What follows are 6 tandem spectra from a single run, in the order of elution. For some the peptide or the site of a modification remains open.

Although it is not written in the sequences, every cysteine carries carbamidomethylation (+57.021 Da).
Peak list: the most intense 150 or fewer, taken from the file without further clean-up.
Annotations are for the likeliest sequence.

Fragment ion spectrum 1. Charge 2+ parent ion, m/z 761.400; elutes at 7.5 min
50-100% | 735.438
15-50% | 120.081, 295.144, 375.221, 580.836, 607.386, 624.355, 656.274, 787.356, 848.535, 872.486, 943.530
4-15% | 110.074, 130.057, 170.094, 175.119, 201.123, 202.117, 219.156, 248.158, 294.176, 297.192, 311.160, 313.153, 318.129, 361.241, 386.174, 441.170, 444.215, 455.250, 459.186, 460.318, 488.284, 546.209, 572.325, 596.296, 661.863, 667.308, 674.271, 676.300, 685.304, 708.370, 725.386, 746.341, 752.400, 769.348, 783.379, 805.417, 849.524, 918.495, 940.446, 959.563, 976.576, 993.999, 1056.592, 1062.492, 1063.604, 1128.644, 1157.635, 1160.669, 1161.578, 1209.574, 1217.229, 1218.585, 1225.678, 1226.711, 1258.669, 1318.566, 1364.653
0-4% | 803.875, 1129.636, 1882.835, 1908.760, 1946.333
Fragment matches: 248.16 y2 +TK, 361.24 y3 +L, 460.32 y4 +V, 607.39 y5 +F, 735.44 y7 +GA, 848.54 y8 +I, 976.58 y9 +Q, 1063.60 y10 +S, 1160.67 y11 +P, 580.84 y11++, 624.36 y12++ +S, 459.19 b4, 546.21 b5 +S, 674.27 b6 +Q, 787.36 b7 +I, 1062.49 b10 +GAF, 1161.58 b11 +V, 959.56 y9-NH3, 572.33 y11-NH3++, 441.17 b4-H2O, 656.27 b6-H2O, 769.35 b7-H2O, 752.40 parent-H2O++, 313.15 internal PSQ, 120.08 F immonium
Rank 1: [Gln->pyro-Glu]-QYSPSQIGAFVLTK
Certainty: 0.99
Calculated mass: 1520.7875 Da
Backbone bonds with an ion: 10 of 13
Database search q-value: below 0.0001

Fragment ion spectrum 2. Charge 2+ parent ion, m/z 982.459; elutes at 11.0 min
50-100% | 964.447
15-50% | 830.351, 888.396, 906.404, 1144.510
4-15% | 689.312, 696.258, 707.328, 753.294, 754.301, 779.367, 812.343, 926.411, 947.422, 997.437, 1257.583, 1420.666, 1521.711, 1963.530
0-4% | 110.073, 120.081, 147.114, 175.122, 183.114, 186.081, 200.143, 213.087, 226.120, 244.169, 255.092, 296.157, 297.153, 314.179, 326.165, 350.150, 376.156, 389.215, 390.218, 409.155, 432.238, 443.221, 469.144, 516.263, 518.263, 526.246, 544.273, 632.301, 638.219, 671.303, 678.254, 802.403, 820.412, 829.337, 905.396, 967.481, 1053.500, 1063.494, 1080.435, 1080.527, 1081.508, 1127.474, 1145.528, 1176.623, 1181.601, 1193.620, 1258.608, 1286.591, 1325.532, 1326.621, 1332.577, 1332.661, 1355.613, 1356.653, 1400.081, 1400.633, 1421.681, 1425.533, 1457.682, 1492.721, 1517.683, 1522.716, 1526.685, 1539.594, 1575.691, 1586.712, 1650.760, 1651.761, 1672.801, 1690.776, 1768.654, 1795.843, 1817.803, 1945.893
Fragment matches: 147.11 y1 +K, 389.22 y3 +NQ, 518.26 y4 +E, 632.30 y5 +N, 779.37 y6 +F, 926.41 y7 +M[Oxidation], 997.44 y8 +A, 1144.51 y9 +F, 1257.58 y10 +I, 1420.67 y11 +Y, 1521.71 y12 +T, 1650.76 y13 +E, 443.22 b4, 544.27 b5 +T, 707.33 b6 +Y, 820.41 b7 +I, 967.48 b8 +F, 1575.69 b13, 1817.80 b15 +NQ, 1127.47 y9-NH3, 296.16 b3-H2O, 526.25 b5-H2O, 689.31 b6-H2O, 802.40 b7-H2O, 409.16 internal M[Oxidation]FN, 120.08 F immonium, 390.22 y3 isotope, 1421.68 y11 isotope, 1522.72 y12 isotope, 1651.76 y13 isotope
Rank 1: EALETYIFAM[Oxidation]FNENQK
Certainty: 0.99
Calculated mass: 1962.9033 Da
Backbone bonds with an ion: 12 of 15
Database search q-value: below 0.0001

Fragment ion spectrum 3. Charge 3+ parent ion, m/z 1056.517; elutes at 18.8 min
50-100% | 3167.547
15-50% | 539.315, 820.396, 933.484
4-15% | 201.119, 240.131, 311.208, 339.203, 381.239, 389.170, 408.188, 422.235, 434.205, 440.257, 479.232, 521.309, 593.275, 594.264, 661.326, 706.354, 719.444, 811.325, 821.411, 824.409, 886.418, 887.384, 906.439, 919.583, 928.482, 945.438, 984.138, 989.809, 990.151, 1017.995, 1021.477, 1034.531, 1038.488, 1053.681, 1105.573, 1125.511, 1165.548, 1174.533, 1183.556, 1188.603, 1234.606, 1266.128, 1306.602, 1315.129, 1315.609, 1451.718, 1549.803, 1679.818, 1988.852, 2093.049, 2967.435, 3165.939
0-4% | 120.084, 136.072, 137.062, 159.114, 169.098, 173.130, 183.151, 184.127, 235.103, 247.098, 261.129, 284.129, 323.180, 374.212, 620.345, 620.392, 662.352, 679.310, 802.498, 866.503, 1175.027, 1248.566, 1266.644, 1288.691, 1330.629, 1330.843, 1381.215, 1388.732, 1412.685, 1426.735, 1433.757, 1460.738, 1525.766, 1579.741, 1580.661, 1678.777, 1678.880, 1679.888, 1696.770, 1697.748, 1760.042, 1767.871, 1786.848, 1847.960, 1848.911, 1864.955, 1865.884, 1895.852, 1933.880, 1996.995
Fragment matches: 408.19 y3 +M[Oxidation]NK, 479.23 y4 +A, 593.28 y5 +N, 706.35 y6 +L, 820.40 y7 +N, 933.48 y8 +L, 1034.53 y9 +T, 1105.57 y10 +A, 1234.61 y11 +E, 1988.85 y18, 1174.53 y21++ +VFL, 1315.13 y24++ +PAI, 2967.44 y28, 989.81 y28+++, 440.26 b5, 539.32 b6 +V, 919.58 b10, 1165.55 y21-H2O++, 1266.13 y24-H3PO4++, 1306.60 y24-NH3++, 422.24 b5-H2O, 521.31 b6-H2O, 802.50 b9-H2O, 1786.85 b18-H2O, 173.13 a2, 3167.55 parent, 339.20 internal VPAA, 120.08 F immonium, 990.15 y28+++ isotope, 1175.03 y21++ isotope
Rank 1: TVPAAVPAIVFLSGGQS[Phospho]EEEATLNLNAM[Oxidation]NK
Certainty: 0.60
Runners-up: TVPAAVPAIVFLS[Phospho]GGQSEEEATLNLNAM[Oxidation]NK (prob. 0.30)
Positional isomers that this scan does not fully resolve.

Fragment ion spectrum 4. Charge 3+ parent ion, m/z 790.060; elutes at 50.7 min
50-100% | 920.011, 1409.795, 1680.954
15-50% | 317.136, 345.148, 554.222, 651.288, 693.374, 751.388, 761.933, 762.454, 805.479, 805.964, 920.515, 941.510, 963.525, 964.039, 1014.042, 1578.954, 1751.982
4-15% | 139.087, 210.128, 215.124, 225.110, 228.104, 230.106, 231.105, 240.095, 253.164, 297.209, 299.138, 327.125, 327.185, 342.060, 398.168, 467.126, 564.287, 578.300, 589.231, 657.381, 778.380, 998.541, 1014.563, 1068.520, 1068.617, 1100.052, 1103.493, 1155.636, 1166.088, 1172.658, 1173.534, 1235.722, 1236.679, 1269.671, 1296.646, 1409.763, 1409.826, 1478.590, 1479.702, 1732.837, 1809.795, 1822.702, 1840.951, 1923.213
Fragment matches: 1014.56 y10, 1409.80 y15, 761.93 y16++ +L, 1680.95 y18 +AS, 1751.98 y19 +A, 920.01 y20++ +S, 963.53 y21++ +S, 1014.04 y22++ +T, 920.52 y20++ isotope
Rank 1: S[Phospho]SSTSSAASLPGAVAGVGGISNVRR
Certainty: 0.55
Runners-up: SS[Phospho]STSSAASLPGAVAGVGGISNVRR (prob. 0.25); SSS[Phospho]TSSAASLPGAVAGVGGISNVRR (prob. 0.10)
Positional isomers that this scan does not fully resolve.

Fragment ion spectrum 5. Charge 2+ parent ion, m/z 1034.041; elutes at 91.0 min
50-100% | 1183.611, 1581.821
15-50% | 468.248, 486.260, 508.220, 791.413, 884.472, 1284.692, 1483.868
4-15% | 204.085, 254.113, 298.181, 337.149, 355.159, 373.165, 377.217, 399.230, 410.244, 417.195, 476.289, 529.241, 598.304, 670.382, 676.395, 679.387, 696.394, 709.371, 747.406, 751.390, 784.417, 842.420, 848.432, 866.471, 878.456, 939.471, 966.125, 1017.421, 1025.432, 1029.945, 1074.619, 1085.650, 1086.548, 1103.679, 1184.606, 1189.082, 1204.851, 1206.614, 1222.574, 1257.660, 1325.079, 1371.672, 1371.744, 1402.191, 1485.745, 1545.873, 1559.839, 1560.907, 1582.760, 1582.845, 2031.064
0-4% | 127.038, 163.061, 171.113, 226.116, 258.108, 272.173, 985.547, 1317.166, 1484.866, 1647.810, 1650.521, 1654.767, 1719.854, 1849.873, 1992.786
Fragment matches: 508.22 y4, 1086.55 y10, 1183.61 y11 +P, 1371.67 y13 +ST, 1581.82 y15 +PL, 791.41 y15++, 373.17 b4, 486.26 b5 +L, 696.39 b7 +PL, 884.47 b9 +ST, 1559.84 b16, 410.24 y4-H3PO4, 1085.65 y11-H3PO4, 1483.87 y15-H3PO4, 355.16 b4-H2O, 468.25 b5-H2O, 866.47 b9-H2O, 171.11 a2, 1184.61 y11 isotope, 1484.87 y15-H3PO4 isotope
Rank 1: TPSSLPLSTPPPIASIPS[Phospho]PK
Certainty: 0.90
Calculated mass: 2066.0701 Da
Backbone bonds with an ion: 6 of 19
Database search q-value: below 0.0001

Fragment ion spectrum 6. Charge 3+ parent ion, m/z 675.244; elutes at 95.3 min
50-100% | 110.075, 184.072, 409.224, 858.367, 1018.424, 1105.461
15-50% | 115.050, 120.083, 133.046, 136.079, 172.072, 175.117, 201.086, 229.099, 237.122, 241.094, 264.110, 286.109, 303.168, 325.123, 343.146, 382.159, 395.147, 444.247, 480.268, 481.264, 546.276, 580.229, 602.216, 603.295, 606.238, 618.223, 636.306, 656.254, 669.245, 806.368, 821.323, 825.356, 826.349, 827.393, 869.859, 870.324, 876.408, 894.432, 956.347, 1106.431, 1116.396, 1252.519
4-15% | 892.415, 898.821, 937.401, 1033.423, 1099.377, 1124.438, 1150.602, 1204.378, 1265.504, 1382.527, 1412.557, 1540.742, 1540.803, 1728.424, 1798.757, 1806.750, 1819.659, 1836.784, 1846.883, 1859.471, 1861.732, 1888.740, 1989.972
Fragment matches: 175.12 y1 +R, 409.22 y3 +FS, 546.28 y4 +H, 603.30 y5 +G, 956.35 y8 +GES[Phospho], 1116.40 y9 +C, 602.22 y10++ +S, 618.22 y18+++, 115.05 b2 +GG, 172.07 b3 +G, 286.11 b5 +GG, 858.37 y8-H3PO4, 1018.42 y9-H3PO4, 1099.38 y9-NH3, 1105.46 y10-H3PO4, 1252.52 y11-H3PO4, 1412.56 y12-H3PO4, 325.12 b6-H2O, 669.25 parent-H2O+++, 120.08 F immonium
Rank 1: GGGGGGGGGCFSCGES[Phospho]GHFSR
Certainty: 0.99
Calculated mass: 2022.7098 Da
Backbone bonds with an ion: 10 of 20
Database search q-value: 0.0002

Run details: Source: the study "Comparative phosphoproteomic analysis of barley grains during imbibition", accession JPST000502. Embryos from imbibed half-grains were extracted in 8 M urea, digested with Lys-C and trypsin, and SDB-XC desalted. Phosphopeptides were enriched by HAMMOC titania tips and analysed by LC-MS/MS on a TripleTOF 5600. Conditions of this sample: organism: Hordeum vulgare; strain: Golden Promise; material: embryo; extract: phosphopeptide enrichment (HAMMOC, titania). The peptides come from proteins digested with trypsin. Instrument of acquisition: TripleTOF 5600.